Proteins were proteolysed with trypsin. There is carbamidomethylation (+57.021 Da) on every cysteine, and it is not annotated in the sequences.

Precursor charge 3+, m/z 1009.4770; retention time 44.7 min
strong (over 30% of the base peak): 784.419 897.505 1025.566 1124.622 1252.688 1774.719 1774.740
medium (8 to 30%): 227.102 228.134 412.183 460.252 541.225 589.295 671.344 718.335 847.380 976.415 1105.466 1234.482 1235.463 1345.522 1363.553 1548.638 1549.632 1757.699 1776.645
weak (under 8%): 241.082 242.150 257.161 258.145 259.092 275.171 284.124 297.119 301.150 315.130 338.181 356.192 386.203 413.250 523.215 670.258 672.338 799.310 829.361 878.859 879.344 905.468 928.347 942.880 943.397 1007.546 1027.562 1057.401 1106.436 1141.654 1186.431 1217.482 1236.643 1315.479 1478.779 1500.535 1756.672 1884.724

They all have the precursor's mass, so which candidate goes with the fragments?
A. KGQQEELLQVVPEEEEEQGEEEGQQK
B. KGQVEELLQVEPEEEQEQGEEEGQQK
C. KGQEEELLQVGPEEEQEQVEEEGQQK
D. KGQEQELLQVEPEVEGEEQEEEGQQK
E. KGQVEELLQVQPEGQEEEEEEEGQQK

E.

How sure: 99%
Annotation: PE internal at 227.102, QV internal at 228.134, EE-H2O internal at 241.082, LQ internal at 242.150, y2-H2O at 257.161, y2-NH3 at 258.145, EE internal at 259.092, y2 at 275.171, PEG internal at 284.124, EGQ-H2O internal at 297.119, EGQ internal at 315.130, QVQ internal at 356.192, y3-NH3 at 386.203, QPEG internal at 412.183, b4 at 413.250, y4 at 460.252, PEGQE internal at 541.225, y5 at 589.295, y6 at 718.335, b7 at 784.419, y7-H2O at 829.361, y7 at 847.380, y15-H2O^2 at 878.859, y15-NH3^2 at 879.344, b8 at 897.505, y16-H2O^2 at 942.880, y8 at 976.415, b9-H2O at 1007.546, b9 at 1025.566, y9 at 1105.466, b10 at 1124.622, y10-NH3 at 1217.482, b11 at 1252.688, y11 at 1363.553, b13 at 1478.779, y13 at 1548.638, y13 M+1 at 1549.632, y15-NH3 at 1757.699, y15 at 1774.719